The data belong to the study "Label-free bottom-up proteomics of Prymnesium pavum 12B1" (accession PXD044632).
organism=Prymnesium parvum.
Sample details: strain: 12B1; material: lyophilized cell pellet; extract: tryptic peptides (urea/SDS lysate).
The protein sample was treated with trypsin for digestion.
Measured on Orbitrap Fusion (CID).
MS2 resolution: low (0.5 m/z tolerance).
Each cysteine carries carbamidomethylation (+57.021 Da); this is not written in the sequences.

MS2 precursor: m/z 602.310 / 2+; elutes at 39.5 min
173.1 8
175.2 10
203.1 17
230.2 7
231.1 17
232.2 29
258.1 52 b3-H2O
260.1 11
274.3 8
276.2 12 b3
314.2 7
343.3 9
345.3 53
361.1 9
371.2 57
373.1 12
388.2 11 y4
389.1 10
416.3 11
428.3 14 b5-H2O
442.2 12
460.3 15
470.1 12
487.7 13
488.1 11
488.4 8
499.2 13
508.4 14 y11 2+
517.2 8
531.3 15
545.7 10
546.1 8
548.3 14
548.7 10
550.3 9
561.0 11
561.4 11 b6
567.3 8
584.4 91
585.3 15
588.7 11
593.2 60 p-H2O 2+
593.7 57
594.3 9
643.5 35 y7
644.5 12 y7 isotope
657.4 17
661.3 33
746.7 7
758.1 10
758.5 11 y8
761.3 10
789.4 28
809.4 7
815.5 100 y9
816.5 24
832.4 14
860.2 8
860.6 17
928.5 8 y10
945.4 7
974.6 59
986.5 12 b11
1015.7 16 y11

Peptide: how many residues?
Its length is 13 residues.

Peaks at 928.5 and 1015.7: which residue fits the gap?
The observed gap, 87.2, agrees with the residue mass of serine (S), 87.0.

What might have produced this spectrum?
STSLGDPSAVAAK
ID confidence: 0.99

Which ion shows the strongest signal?
The signal at m/z 815.5 corresponds to y9, namely the last 9 residues (GDPSAVAAK), charge 1+.

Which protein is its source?
6-phosphofructo-2-kinase domain-containing protein (AB1Y20_014150, A0AB34IFD4), residues 5 to 17.

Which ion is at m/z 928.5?
m/z 928.5: y10, the last 10 residues (LGDPSAVAAK), charge 1+.

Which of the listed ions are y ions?
y4, y7, y8, y9, y10 and y11.